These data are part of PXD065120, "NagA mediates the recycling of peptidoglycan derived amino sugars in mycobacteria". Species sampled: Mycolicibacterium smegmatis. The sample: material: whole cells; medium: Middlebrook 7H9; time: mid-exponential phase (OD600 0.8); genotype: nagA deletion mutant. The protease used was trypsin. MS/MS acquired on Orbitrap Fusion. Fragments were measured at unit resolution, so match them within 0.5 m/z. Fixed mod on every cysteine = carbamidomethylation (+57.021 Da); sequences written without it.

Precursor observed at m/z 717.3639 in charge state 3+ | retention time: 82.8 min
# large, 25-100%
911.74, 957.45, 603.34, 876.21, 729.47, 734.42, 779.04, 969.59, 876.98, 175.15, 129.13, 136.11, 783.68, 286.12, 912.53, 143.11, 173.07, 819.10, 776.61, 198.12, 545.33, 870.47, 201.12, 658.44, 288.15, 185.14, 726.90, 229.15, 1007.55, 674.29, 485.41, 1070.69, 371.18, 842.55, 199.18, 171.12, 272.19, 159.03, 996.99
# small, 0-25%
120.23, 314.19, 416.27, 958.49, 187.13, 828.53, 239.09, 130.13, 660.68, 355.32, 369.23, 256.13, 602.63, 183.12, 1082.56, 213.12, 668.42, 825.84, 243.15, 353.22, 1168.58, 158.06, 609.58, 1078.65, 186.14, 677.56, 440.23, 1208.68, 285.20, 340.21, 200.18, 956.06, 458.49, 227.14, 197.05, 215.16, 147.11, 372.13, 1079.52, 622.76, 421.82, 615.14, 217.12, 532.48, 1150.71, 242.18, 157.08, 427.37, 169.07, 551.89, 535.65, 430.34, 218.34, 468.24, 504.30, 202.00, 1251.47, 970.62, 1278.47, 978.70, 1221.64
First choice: LDGLTVVVDCAHGAAWAAAPR
Confidence: 99%
Close rivals: n/a
Formula: C94H148N28O28S
Error: -1.9 ppm
Bond coverage: 13 of 20
From protein: Phosphoglucosamine mutase (glmM, A0QSQ1)
Residues: 179-199
Taxon: Mycolicibacterium smegmatis
Measured neutral mass: 2149.070 Da
Peak annotations:
157.08: y1-18
158.06: y1-17
159.03: immonium W
175.15: y1
201.12: a2
229.15: b2
272.19: y2
286.12: b3
468.24: y5-17
485.41: y5
504.30: y10(2+)
677.56: y13(2+)
726.90: y14(2+)
776.61: y15(2+)
825.84: y16(2+)
870.47: y9
876.21: y17(2+)
1007.55: y10
1078.65: y11
1079.52: y11 iso1